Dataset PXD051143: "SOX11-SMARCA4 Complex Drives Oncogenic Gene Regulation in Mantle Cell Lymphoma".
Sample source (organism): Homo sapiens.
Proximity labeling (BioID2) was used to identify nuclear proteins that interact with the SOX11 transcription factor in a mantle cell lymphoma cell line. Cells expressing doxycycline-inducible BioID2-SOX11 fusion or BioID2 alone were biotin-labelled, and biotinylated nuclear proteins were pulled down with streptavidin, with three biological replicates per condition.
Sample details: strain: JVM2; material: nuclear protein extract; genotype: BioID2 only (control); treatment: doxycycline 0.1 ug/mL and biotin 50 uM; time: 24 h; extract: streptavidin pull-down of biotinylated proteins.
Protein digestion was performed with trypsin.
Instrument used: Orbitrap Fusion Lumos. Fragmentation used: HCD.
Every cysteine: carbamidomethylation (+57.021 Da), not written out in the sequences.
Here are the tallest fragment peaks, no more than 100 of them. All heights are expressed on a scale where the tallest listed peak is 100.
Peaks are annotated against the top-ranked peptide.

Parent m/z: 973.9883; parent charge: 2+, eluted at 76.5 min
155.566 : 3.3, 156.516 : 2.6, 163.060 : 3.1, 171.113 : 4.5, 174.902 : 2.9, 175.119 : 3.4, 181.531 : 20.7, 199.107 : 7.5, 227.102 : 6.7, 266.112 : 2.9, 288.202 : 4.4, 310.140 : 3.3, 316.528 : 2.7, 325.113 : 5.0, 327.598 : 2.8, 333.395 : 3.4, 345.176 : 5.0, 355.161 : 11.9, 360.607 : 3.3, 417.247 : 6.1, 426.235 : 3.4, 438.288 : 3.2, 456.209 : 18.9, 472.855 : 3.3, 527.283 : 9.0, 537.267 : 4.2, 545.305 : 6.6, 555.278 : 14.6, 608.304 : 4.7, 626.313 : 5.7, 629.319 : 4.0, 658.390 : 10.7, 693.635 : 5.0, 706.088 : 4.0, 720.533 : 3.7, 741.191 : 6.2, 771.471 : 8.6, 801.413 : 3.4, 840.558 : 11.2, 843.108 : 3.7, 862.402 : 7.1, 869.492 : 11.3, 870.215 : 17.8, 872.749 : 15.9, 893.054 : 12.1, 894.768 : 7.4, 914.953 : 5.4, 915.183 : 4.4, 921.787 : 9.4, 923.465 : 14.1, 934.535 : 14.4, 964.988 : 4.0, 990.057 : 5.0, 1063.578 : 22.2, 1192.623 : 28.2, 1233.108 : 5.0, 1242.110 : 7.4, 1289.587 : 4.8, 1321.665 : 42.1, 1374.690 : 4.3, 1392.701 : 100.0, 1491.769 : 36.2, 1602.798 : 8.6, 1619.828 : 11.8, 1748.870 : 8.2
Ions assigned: 175.119 (y(1) +R) | 288.202 (y(2) +L) | 417.247 (y(3) +E) | 545.305 (y(4) +Q) | 658.390 (y(5) +L) | 771.471 (y(6) +L) | 934.535 (y(7) +Y) | 1063.578 (y(8) +E) | 1192.623 (y(9) +E) | 1321.665 (y(10) +E) | 1392.701 (y(11) +A) | 1491.769 (y(12) +V) | 1619.828 (y(13) +Q) | 1748.870 (y(14) +E) | 923.465 (y(15) 2+ +P) | 199.107 (b(2) +TP) | 456.209 (b(4) +EQ) | 555.278 (b(5) +V) | 626.313 (b(6) +A) | 1289.587 (b(11)) | 1374.690 (y(11)-H2O) | 1602.798 (y(13)-NH3) | 801.413 (y(13)-H2O 2+) | 914.953 (y(15)-NH3 2+) | 310.140 (b(3)-H2O) | 537.267 (b(5)-H2O) | 608.304 (b(6)-H2O) | 171.113 (a(2)) | 527.283 (a(5)) | 964.988 (prec-H2O 2+) | 227.102 (PE internal) | 355.161 (PEQ internal)
Best match: TPEQVAEEEYLLQELR
Confidence: 0.99
Modifications: none
Precursor mass error: -0.6 ppm
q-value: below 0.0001
Residues the ladder does not order: none